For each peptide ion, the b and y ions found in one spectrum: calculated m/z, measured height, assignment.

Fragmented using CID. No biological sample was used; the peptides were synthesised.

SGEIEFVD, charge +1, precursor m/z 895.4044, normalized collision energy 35
[387.187, 2%] [b4]; [509.224, 2%] [y4];
[516.230, 7%] [b5]; [622.308, 2%] [y5];
[663.298, 29%] [b6]; [762.367, 100%] [b7]

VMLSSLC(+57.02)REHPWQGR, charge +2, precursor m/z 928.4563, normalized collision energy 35
[360.199, 5%] [y3]; [455.220, 1%] [y7^2];
[474.244, 1%] [b8^2]; [533.271, 5%] [y8^2];
[538.765, 4%] [b9^2]; [546.278, 8%] [y4];
[607.294, 6%] [b10^2]; [613.286, 8%] [y9^2];
[631.348, 2%] [b6]; [643.331, 95%] [y5];
[655.821, 4%] [b11^2]; [669.828, 5%] [y10^2];
[713.344, 9%] [y11^2]; [748.860, 10%] [b12^2];
[756.860, 4%] [y12^2]; [780.390, 94%] [y6];
[791.379, 4%] [b7]; [812.890, 27%] [b13^2];
[813.402, 10%] [y13^2]; [841.401, 15%] [b14^2];
[878.922, 5%] [y14^2]; [909.433, 26%] [y7];
[947.480, 16%] [b8]; [1065.534, 2%] [y8];
[1076.523, 84%] [b9]; [1213.582, 100%] [b10];
[1225.564, 1%] [y9]; [1310.634, 4%] [b11];
[1496.714, 14%] [b12]; [1624.772, 2%] [b13];
[1625.797, 4%] [y13]; [1681.794, 11%] [b14]

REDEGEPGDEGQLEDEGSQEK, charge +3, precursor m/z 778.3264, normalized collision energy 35
[276.155, 2%] [y2]; [401.178, 2%] [b3];
[404.214, 3%] [y3]; [491.246, 8%] [y4];
[493.197, 1%] [b9^2]; [517.735, 5%] [y9^2];
[530.221, 4%] [b4]; [548.267, 17%] [y5];
[557.718, 4%] [b10^2]; [581.765, 2%] [y10^2];
[586.229, 4%] [b11^2]; [587.242, 2%] [b5];
[610.276, 6%] [y11^2]; [650.258, 28%] [b12^2];
[674.797, 5%] [y12^2]; [677.310, 9%] [y6];
[706.800, 66%] [b13^2]; [716.285, 75%] [b6];
[732.310, 2%] [y13^2]; [760.821, 6%] [y14^2];
[771.321, 2%] [b14^2]; [792.337, 29%] [y7];
[809.347, 100%] [y15^2]; [828.835, 11%] [b15^2];
[870.359, 1%] [b8]; [893.356, 29%] [b16^2];
[902.379, 1%] [y17^2]; [921.380, 48%] [y8];
[965.383, 11%] [b18^2]; [966.901, 4%] [y18^2];
[985.386, 6%] [b9]; [1029.412, 16%] [b19^2];
[1034.464, 22%] [y9]; [1093.933, 19%] [b20^2];
[1114.428, 7%] [b10]; [1162.522, 2%] [y10];
[1171.450, 3%] [b11]; [1219.544, 4%] [y11];
[1299.508, 7%] [b12]; [1412.592, 1%] [b13]

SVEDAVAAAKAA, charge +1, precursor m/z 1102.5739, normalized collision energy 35
[431.177, 4%] [b4]; [502.214, 5%] [b5];
[601.367, 3%] [y7]; [672.320, 14%] [b7];
[743.357, 13%] [b8]; [787.431, 5%] [y9];
[814.394, 30%] [b9]; [942.489, 6%] [b10];
[1013.526, 100%] [b11]; [1015.542, 2%] [y11]

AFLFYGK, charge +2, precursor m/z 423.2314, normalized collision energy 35
[219.113, 35%] [b2]; [314.179, 2%] [y5^2];
[332.197, 13%] [b3]; [367.198, 4%] [y3];
[387.713, 3%] [y6^2]; [479.265, 2%] [b4];
[514.266, 29%] [y4]; [627.350, 100%] [y5];
[774.419, 2%] [y6]

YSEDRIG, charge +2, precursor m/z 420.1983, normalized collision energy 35
[189.123, 2%] [y2]; [251.103, 43%] [b2];
[295.151, 1%] [y5^2]; [326.140, 2%] [b5^2];
[338.667, 2%] [y6^2]; [345.224, 5%] [y3];
[380.145, 3%] [b3]; [382.682, 20%] [b6^2];
[460.251, 22%] [y4]; [495.172, 2%] [b4];
[589.294, 100%] [y5]; [651.273, 5%] [b5];
[676.326, 37%] [y6]

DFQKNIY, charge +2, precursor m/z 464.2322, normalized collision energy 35
[182.081, 58%] [y1]; [263.103, 13%] [b2];
[295.165, 4%] [y2]; [317.153, 1%] [b5^2];
[333.184, 4%] [y5^2]; [373.695, 13%] [b6^2];
[391.161, 5%] [b3]; [406.719, 4%] [y6^2];
[409.208, 2%] [y3]; [519.256, 3%] [b4];
[537.303, 13%] [y4]; [633.299, 7%] [b5];
[665.362, 31%] [y5]; [746.383, 100%] [b6]

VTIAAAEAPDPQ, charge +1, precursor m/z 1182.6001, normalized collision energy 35
[456.209, 53%] [y4]; [527.246, 58%] [y5];
[656.289, 23%] [y6]; [727.326, 100%] [y7];
[798.363, 8%] [y8]; [824.451, 5%] [b9];
[869.400, 8%] [y9]; [939.478, 40%] [b10];
[982.484, 3%] [y10]; [1036.531, 16%] [b11]

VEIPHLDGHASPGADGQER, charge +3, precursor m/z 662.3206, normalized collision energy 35
[229.118, 10%] [b2]; [342.202, 5%] [b3];
[415.194, 17%] [y8^2]; [458.710, 3%] [y9^2];
[489.242, 8%] [y4]; [499.756, 4%] [b9^2];
[535.275, 10%] [b10^2]; [576.314, 23%] [b5];
[578.791, 21%] [b11^2]; [591.268, 11%] [y12^2];
[604.269, 4%] [y5]; [627.317, 3%] [b12^2];
[648.782, 3%] [y13^2]; [655.828, 2%] [b13^2];
[675.306, 2%] [y6]; [689.398, 2%] [b6];
[691.347, 1%] [b14^2]; [705.324, 4%] [y14^2];
[732.327, 5%] [y7]; [748.860, 5%] [b15^2];
[773.853, 7%] [y15^2]; [804.425, 8%] [b7];
[822.380, 100%] [y16^2]; [829.380, 30%] [y8];
[841.400, 1%] [b17^2]; [878.922, 10%] [y17^2];
[905.921, 2%] [b18^2]; [916.412, 9%] [y9];
[943.443, 3%] [y18^2]; [987.449, 4%] [y10];
[998.505, 1%] [b9]; [1069.542, 2%] [b10];
[1156.575, 4%] [b11]; [1181.529, 1%] [y12]

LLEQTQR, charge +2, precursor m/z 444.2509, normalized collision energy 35
[175.119, 5%] [y1]; [227.175, 35%] [b2];
[303.178, 7%] [y2]; [331.167, 7%] [y5^2];
[356.218, 8%] [b3]; [387.709, 13%] [y6^2];
[404.225, 12%] [y3]; [484.277, 4%] [b4];
[532.284, 22%] [y4]; [585.324, 2%] [b5];
[661.326, 100%] [y5]; [713.383, 2%] [b6];
[774.410, 6%] [y6]

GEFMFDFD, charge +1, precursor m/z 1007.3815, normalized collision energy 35
[334.140, 2%] [b3]; [465.180, 4%] [b4];
[543.209, 7%] [y4]; [612.249, 15%] [b5];
[674.249, 4%] [y5]; [727.276, 24%] [b6];
[821.317, 11%] [y6]; [874.344, 100%] [b7]